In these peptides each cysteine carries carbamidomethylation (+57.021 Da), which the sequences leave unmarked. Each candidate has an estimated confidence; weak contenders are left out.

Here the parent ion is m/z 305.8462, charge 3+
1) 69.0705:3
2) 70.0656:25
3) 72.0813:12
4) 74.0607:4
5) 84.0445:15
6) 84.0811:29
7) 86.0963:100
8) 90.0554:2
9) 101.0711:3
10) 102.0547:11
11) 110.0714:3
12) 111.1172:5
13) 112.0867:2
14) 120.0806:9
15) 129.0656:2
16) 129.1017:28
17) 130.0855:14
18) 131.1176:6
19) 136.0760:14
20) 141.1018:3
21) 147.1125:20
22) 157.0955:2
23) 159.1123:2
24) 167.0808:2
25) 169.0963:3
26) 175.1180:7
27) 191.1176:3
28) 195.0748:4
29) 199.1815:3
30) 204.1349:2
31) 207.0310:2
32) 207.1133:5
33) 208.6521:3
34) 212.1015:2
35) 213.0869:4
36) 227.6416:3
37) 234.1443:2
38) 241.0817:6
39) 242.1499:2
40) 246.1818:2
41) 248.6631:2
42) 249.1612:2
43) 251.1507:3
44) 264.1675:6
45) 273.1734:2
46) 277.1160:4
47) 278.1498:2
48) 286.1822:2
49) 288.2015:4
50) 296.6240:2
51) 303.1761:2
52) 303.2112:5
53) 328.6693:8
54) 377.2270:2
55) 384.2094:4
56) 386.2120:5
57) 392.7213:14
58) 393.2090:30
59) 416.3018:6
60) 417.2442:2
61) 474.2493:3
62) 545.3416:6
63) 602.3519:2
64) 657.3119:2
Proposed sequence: QELERLK 50%; LQEELRK 10%
Observed mass: 914.517 Da
Annotation for the leading candidate: 74.06 is y1++ | 84.04 is imm(E-H2O) | 84.08 is imm(K-NH3) | 86.10 is imm(L/I) | 101.07 is a1 | 102.05 is imm(E) | 112.09 is imm(R-NH3) | 129.10 is y1-H2O | 130.09 is y1-NH3 | 147.11 is y1 | 208.65 is y3++ | 241.08 is b2-NH3 | 264.17 is y4-H2O++ | 273.17 is y4++ | 328.67 is b5++ | 416.30 is y3 | 545.34 is y4

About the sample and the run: The sample was prepared from Saccharomyces cerevisiae. Sample details: strain: S288c (ATCC 204508); material: tryptic digest of whole cells with spiked-in protein digests; spike-in mixture: sample 1. The proteins were cleaved with trypsin. The fragmentation method was HCD, and the measurements were made on Q Exactive.